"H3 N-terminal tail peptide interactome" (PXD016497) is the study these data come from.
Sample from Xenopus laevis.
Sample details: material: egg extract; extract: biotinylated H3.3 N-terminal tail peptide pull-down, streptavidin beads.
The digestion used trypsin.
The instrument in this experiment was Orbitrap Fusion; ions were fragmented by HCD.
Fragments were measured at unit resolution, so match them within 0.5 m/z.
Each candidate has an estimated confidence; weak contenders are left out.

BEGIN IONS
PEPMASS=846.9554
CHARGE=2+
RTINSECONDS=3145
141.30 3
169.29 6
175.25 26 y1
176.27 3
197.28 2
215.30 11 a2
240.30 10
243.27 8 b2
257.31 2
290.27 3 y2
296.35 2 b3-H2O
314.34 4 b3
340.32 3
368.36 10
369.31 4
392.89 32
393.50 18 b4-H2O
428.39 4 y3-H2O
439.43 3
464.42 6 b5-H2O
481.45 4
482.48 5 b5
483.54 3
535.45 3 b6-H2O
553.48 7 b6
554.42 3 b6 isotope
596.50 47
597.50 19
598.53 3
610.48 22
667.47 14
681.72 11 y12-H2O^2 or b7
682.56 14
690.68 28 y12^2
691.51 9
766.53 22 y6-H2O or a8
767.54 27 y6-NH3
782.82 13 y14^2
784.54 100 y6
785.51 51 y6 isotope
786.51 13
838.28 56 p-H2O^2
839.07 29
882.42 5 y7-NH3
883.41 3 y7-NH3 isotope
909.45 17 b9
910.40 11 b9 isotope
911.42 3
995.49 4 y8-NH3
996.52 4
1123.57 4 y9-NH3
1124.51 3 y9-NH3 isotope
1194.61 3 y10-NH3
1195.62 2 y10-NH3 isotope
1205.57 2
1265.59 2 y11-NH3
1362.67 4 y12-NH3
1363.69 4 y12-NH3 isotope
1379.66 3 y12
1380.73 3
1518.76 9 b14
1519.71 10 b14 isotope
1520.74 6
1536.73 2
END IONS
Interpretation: EIAPAAQLDPQLRDR, probability 99%
PTMs: none; Elemental formula: C72H121N23O24; Intensity explained: 64%; Cleavages seen: 8 of 14; Protein's organism: Xenopus laevis; Termini: one end was not made by the enzyme; Residues the ladder does not order: P4-A5, Q7-D9, P10-R13